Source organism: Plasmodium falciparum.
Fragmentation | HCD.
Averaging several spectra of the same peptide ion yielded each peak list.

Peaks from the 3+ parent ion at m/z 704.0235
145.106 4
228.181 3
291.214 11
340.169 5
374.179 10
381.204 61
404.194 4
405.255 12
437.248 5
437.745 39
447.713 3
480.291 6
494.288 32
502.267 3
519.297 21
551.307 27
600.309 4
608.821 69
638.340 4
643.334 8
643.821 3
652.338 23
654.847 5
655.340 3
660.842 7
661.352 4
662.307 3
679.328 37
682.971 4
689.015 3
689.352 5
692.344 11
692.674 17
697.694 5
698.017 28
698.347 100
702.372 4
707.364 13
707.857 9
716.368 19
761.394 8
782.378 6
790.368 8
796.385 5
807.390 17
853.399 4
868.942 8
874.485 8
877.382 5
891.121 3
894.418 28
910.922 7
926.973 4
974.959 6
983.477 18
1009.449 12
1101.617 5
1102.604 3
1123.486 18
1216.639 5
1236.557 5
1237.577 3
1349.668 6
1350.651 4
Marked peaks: 291.214 y1 | 405.255 y2 | 519.297 y3 | 679.328 y4 | 340.169 y4 2+ | 807.390 y5 | 404.194 y5 2+ | 894.418 y6 | 447.713 y6 2+ | 1009.449 y7 | 1123.486 y8 | 1236.557 y9 | 1349.668 y10 | 868.942 y12 2+ | 374.179 b2 | 761.394 b4 | 381.204 b4 2+ | 874.485 b5 | 437.745 b5 2+ | 494.288 b6 2+ | 1101.617 b7 | 551.307 b7 2+ | 1216.639 b8 | 608.821 b8 2+ | 652.338 b9 2+ | 716.368 b10 2+ | 796.385 b11 2+ | 853.399 b12 2+ | 502.267 y3-NH3 | 662.307 y4-NH3 | 790.368 y5-NH3 | 877.382 y6-NH3 | 600.309 b8-NH3 2+ | 643.334 b9-H2O 2+ | 643.821 b9-NH3 2+ | 707.364 b10-H2O 2+ | 707.857 b10-NH3 2+ | 698.017 parent-H2O 3+ | 698.347 parent-NH3 3+ | 145.106 tag ion | 1102.604 b7 isotope | 1237.577 y9 isotope | 1350.651 y10 isotope
Putative peptide: (itraq4)-NDK(itraq4)DILNDSQC(cam)NNK(itraq4)
Estimated confidence: very high
Modified residues: an iTRAQ 4-plex tag on the N-terminus, an iTRAQ 4-plex tag on K3, carbamidomethylation on C11 and an iTRAQ 4-plex tag on K14 | Molecular formula: C77[13C]9H144N25[15N]3O31S | Bond coverage: 11 of 13 | Residues whose order the peaks leave open: N1-D2, K3-D4